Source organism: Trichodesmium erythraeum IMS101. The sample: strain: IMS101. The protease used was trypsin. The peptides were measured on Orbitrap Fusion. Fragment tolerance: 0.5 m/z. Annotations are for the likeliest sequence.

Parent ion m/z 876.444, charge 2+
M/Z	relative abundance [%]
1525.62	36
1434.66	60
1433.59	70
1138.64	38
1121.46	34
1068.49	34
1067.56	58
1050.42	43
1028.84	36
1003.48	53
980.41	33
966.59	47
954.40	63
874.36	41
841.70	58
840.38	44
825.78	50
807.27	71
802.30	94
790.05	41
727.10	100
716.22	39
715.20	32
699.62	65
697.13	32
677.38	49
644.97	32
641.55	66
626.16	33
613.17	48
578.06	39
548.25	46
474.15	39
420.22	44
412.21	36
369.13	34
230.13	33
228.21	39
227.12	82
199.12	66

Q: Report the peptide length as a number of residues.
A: 16 amino acid residues.

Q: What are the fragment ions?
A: 227.12 [b2] | 199.12 [a2] | 954.40 [y8] | 1067.56 [y9] | 677.38 [y6] | 548.25 [y5] | 420.22 [y4] | 840.38 [y7] | 1138.64 [y10] | 412.21 [b4] | 1525.62 [y14] | 1068.49 [y9 13C]

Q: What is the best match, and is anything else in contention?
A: ILANDSALNYEQATTK 0.99

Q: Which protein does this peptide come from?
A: Uncharacterized protein (Tery_1979, Q113U4), residues 657 to 672.